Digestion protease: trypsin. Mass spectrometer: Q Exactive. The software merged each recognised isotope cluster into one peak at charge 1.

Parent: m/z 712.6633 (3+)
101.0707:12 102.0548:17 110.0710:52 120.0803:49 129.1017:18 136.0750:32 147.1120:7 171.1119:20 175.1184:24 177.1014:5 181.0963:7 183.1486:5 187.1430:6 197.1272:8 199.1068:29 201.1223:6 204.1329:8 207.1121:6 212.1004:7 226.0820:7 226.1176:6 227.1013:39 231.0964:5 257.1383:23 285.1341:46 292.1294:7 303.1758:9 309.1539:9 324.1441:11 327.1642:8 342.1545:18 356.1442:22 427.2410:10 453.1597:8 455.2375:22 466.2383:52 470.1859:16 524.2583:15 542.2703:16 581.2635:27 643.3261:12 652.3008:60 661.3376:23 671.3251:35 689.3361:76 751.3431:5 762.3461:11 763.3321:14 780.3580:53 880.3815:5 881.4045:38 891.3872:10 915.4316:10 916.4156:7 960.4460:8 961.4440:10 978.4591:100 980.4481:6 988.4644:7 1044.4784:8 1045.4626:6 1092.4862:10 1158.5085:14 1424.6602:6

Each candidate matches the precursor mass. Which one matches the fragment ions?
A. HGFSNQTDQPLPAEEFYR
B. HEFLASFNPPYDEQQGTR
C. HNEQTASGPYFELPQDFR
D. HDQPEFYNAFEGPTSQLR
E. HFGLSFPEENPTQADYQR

Candidate E, HFGLSFPEENPTQADYQR. Matched fragment ions of the b and y series: 2 for A, 2 for B, 1 for C, 1 for D and 16 for E.

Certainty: 99%
Labelled peaks:
| m/z | ion |
|---|---|
| 175.1184 | y1 |
| 303.1758 | y2 |
| 466.2383 | y3 |
| 581.2635 | y4 |
| 652.3008 | y5 |
| 780.3580 | y6 |
| 881.4045 | y7 |
| 978.4591 | y8 |
| 285.1341 | b2 |
| 342.1545 | b3 |
| 455.2375 | b4 |
| 542.2703 | b5 |
| 689.3361 | b6 |
| 915.4316 | b8 |
| 1044.4784 | b9 |
| 1158.5085 | b10 |
| 762.3461 | y6-H2O |
| 763.3321 | y6-NH3 |
| 960.4460 | y8-H2O |
| 324.1441 | b3-H2O |
| 524.2583 | b5-H2O |
| 671.3251 | b6-H2O |
| 257.1383 | a2 |
| 427.2410 | a4 |
| 661.3376 | a6 |
| 171.1119 | internal-GL |
| 181.0963 | internal-PT-H2O |
| 199.1068 | internal-PT |
| 201.1223 | internal-LS |
| 212.1004 | internal-NP |
| 227.1013 | internal-PE |
| 292.1294 | internal-YQ |
| 309.1539 | internal-PTQ-H2O |
| 327.1642 | internal-PTQ |
| 356.1442 | internal-PEE |
| 470.1859 | internal-PEEN |
| 101.0707 | Imm-Q |
| 102.0548 | Imm-E |
| 110.0710 | Imm-H |
| 120.0803 | Imm-F |
| 136.0750 | Imm-Y |
| 961.4440 | y8-H2O M+1 |